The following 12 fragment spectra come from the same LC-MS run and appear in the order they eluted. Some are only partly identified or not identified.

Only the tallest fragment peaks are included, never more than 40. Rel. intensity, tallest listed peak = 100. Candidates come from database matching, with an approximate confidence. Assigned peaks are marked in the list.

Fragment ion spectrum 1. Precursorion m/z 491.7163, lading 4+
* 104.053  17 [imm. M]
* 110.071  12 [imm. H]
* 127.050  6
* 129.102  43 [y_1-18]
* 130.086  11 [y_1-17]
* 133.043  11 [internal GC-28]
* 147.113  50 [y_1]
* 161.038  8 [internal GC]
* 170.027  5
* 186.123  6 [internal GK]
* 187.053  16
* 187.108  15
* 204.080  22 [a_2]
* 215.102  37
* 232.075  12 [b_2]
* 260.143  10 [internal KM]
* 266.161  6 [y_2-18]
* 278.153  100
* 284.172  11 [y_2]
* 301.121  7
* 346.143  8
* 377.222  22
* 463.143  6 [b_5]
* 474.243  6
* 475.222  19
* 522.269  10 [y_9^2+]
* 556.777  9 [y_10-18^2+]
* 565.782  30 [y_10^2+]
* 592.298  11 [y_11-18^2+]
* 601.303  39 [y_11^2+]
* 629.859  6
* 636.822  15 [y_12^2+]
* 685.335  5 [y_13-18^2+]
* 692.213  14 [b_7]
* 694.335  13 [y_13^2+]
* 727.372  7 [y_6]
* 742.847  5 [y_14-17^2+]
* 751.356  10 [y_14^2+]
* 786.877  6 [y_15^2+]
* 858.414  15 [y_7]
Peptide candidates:
#1 GC[Propionamide]GCANDAASGKMEEGKHK | 0.70
#2 anything else | 0.30

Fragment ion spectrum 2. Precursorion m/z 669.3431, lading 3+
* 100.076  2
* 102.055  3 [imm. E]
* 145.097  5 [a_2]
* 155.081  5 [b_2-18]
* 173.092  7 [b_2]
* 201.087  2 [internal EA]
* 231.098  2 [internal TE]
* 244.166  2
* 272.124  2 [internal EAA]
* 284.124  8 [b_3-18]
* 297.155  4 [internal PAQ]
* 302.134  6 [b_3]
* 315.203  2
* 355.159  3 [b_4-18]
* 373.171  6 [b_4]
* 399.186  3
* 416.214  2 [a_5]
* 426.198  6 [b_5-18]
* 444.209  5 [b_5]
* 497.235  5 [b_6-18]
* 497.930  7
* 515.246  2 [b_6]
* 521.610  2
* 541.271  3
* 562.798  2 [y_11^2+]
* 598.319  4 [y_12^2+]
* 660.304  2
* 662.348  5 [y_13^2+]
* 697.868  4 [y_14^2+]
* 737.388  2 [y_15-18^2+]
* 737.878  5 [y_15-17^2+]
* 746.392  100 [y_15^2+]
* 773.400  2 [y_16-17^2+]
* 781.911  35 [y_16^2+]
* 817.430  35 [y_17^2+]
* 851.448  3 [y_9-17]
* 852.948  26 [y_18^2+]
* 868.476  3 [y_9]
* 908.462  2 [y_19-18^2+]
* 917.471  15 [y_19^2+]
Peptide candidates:
#1 ATEAAAPAQAQQPATGGRGPR | 0.99
PTMs: none | Calculated monoisotopic mass: 2005.0089 Da | Error: -0.7 ppm | Intensity explained: 94% | Source protein: Small ribosomal subunit protein uS5 (rpsE, A0A2N8I790) | Residues the ladder does not order: A1-T2, P13-R21

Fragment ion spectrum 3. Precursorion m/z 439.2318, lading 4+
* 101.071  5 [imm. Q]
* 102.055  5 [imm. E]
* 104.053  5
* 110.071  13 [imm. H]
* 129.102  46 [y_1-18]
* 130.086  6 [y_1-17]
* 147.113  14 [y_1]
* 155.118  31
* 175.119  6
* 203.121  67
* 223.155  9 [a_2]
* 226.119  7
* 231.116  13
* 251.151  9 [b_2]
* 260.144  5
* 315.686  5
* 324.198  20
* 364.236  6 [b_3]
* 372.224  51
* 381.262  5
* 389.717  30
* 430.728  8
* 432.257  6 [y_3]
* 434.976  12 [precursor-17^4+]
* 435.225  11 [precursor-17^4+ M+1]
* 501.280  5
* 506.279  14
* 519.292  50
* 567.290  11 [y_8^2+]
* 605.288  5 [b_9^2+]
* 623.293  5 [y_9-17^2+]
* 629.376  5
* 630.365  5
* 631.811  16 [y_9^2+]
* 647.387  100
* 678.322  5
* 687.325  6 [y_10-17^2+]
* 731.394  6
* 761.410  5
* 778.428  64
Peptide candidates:
#1 HILQEC[Propionamide]REELERK | 0.70
#2 anything else | 0.30

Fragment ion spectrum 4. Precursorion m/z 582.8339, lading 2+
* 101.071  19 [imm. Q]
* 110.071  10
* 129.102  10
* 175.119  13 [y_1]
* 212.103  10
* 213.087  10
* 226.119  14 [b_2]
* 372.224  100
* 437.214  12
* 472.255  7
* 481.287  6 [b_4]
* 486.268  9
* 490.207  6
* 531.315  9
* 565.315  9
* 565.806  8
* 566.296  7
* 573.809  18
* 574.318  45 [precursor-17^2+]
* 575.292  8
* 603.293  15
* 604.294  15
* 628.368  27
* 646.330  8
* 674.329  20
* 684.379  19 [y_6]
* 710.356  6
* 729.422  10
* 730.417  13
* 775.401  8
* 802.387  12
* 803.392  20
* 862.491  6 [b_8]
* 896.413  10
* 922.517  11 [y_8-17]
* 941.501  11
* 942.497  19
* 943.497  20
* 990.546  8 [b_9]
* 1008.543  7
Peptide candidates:
#1 PQVRPVANQR | 0.70
#2 anything else | 0.30

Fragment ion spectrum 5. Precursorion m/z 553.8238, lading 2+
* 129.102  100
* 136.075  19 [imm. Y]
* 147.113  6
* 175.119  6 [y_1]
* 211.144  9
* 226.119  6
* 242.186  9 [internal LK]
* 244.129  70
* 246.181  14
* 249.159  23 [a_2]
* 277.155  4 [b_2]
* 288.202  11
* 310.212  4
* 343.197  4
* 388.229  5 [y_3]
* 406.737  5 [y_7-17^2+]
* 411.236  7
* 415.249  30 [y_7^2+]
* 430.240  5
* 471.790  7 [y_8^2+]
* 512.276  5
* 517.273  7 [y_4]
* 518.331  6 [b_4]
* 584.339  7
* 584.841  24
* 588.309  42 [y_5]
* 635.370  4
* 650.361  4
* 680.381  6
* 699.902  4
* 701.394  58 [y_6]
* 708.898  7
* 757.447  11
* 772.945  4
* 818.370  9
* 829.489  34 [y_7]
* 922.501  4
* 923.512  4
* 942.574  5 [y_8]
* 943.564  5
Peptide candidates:
#1 YLKLAENVR via the M+1 peak | 0.99
PTMs: none | Calculated monoisotopic mass: 1104.6291 Da | Intensity explained: 44% | Source protein: Rubrerythrin (Amuc_2072, B2UPB0) | Residues the ladder does not order: N7-V8

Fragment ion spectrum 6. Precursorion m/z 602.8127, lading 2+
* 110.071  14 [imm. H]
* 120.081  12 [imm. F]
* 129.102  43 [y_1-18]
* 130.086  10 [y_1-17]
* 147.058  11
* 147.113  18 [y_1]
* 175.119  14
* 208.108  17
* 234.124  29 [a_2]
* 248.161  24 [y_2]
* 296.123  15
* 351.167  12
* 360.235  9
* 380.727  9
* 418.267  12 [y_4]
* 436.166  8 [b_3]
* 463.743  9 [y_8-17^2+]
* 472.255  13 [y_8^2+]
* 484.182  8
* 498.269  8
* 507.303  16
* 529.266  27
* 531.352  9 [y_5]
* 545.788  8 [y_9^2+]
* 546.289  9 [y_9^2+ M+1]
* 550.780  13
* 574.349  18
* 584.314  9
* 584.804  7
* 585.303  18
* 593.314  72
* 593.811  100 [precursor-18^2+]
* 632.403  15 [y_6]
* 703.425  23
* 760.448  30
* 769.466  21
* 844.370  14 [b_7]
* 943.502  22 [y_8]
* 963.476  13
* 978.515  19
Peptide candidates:
#1 NFC[Propionamide]HTIGITK | 0.90
PTMs: propionamide on C3 | Calculated monoisotopic mass: 1203.6070 Da | Error: +3.2 ppm | Intensity explained: 49% | Source protein: Glutamine--tRNA ligase (glnS, B2UNE7) | Residues the ladder does not order: none

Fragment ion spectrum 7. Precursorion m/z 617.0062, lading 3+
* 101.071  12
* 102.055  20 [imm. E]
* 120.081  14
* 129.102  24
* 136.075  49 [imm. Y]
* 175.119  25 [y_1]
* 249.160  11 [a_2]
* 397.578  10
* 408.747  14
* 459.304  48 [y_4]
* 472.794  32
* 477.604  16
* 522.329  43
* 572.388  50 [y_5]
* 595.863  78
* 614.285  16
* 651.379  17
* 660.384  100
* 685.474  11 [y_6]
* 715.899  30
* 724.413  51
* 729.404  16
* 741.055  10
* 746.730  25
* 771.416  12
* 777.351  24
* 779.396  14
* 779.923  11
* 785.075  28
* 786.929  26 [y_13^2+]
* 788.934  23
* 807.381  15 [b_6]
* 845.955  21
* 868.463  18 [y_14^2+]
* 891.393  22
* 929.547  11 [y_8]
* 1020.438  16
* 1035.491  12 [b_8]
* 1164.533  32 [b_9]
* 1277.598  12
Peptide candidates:
#1 LYC[Propionamide]RAEIDEILGKVR | 0.70
#2 anything else | 0.30

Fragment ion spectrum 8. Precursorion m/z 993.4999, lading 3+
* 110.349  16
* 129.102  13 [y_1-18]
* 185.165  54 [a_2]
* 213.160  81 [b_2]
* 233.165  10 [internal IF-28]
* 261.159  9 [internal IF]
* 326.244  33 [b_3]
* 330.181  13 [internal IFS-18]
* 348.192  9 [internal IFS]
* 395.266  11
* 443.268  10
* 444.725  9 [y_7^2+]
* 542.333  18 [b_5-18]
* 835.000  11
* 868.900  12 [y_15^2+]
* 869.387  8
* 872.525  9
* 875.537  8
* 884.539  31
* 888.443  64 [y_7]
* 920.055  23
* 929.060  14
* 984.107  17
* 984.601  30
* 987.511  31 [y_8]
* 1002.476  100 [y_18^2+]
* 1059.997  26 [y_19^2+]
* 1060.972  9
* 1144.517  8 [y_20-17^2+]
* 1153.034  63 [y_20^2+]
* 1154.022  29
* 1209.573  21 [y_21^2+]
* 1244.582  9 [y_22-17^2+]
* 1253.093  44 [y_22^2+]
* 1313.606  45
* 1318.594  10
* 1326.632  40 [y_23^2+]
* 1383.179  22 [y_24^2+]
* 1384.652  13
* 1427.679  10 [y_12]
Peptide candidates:
#1 VIIFSIWDPVAHGDNPNDVPEEERTK via the M+1 peak | 0.90
PTMs: none | Calculated monoisotopic mass: 2976.4618 Da | Intensity explained: 70% | Source protein: DUF3472 domain-containing protein (Amuc_1603, B2ULN6) | Residues the ladder does not order: V1-I2, P9-A11, H12-D14, N15-D18, P20-K26

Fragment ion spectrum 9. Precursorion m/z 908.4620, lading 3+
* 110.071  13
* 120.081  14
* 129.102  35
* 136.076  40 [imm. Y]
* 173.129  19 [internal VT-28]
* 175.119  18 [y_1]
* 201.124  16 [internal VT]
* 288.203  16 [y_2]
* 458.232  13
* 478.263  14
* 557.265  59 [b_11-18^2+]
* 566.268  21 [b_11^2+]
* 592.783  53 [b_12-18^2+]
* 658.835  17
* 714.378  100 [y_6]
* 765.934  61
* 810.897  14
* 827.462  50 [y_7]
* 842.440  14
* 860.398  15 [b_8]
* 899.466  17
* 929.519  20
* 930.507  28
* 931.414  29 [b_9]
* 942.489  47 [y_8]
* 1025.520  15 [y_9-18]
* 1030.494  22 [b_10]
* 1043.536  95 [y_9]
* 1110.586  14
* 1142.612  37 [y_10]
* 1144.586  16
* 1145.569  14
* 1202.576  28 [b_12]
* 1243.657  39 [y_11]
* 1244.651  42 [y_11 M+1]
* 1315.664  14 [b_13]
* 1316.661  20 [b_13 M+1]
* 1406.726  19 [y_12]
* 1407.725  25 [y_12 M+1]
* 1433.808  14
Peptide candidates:
#1 LAEKGDMDAVTALYTVTDLPEAELR via the M+2 peak | 0.99
PTMs: none | Calculated monoisotopic mass: 2720.3579 Da | Intensity explained: 73% | Source protein: Sel1 domain protein repeat-containing protein (Amuc_2163, B2UPU2) | Residues the ladder does not order: L1-D8, P20-E23

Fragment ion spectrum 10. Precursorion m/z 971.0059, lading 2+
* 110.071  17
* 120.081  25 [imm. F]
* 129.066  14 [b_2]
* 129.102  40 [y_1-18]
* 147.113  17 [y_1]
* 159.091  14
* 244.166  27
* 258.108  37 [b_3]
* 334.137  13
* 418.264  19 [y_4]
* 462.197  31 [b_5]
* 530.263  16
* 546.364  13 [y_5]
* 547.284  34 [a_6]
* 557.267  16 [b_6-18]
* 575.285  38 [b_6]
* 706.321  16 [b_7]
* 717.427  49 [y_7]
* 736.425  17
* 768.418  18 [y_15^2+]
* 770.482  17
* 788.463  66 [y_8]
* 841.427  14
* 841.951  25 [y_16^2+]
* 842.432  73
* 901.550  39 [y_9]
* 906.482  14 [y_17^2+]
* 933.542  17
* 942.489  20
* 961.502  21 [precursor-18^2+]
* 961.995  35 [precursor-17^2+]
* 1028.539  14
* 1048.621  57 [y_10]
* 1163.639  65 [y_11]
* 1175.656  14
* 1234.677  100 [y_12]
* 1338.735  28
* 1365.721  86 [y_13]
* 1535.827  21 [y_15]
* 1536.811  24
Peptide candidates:
#1 AGEFGLMADFLAGNKTGLK via the M+1 peak | 0.99
PTMs: none | Calculated monoisotopic mass: 1938.9873 Da | Intensity explained: 73% | Source protein: TraB/GumN family protein (Amuc_1419, B2UKW9) | Residues the ladder does not order: A1-G2, G13-N14, T16-L18

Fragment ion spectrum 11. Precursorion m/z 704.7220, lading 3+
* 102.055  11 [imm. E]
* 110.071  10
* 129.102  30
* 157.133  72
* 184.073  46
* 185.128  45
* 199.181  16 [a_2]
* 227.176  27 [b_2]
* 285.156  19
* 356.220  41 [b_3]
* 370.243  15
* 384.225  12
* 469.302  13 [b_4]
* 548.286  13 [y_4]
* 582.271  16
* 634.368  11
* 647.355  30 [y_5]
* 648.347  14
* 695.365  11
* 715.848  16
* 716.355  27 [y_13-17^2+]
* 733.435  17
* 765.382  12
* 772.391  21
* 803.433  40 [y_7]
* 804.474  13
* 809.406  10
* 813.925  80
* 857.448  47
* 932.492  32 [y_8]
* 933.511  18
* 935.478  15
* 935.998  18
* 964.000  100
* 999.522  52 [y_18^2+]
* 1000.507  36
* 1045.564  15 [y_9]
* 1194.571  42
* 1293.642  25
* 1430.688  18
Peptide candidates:
#1 LLEIPPAM[Oxidation]NALEGVVMELR via the M+1 peak | 0.85
#2 anything else | 0.15
PTMs: oxidation on M8 | Calculated monoisotopic mass: 2110.1166 Da | Intensity explained: 29% | Source protein: Malate dehydrogenase (mdh, B2UKY5) | Residues the ladder does not order: P5-A10, G13-V14, M16-R19

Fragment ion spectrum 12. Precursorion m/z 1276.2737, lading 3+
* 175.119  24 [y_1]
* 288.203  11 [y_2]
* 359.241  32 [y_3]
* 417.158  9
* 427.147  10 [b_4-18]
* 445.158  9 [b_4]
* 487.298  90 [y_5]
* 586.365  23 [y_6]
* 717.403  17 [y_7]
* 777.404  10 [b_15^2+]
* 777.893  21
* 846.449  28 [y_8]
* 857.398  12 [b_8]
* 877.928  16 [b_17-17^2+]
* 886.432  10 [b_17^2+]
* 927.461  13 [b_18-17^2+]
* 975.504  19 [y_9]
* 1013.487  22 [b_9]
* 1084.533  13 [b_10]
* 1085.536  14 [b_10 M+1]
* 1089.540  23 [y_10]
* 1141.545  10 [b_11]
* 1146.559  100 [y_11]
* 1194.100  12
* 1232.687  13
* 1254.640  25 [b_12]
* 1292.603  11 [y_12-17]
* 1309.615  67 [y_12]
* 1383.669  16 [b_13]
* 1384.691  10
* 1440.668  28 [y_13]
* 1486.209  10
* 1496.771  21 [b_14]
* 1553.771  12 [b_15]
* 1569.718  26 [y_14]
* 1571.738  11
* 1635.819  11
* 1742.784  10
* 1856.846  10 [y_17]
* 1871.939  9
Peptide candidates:
#1 EADEIDALRAGIELGMSVVDTAEMYGNEEMVGAAIR via the M+1 peak | 0.99
PTMs: none | Calculated monoisotopic mass: 3824.7907 Da | Intensity explained: 86% | Source protein: Aldo/keto reductase (Amuc_1775, B2UMN7) | Residues the ladder does not order: E1-E4, I5-L8, M16-S17, D20-A22, G32-A33

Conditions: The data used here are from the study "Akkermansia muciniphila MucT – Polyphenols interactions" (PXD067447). Derived from Akkermansia muciniphila ATCC BAA-835. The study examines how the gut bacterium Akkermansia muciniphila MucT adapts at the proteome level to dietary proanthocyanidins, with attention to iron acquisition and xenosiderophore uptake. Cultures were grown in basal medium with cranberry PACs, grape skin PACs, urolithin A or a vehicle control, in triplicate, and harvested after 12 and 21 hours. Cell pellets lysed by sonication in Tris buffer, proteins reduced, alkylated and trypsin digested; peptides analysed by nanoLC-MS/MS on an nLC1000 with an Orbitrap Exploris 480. Digested with trypsin. The instrument was Orbitrap Exploris 480, and the fragmentation method was HCD.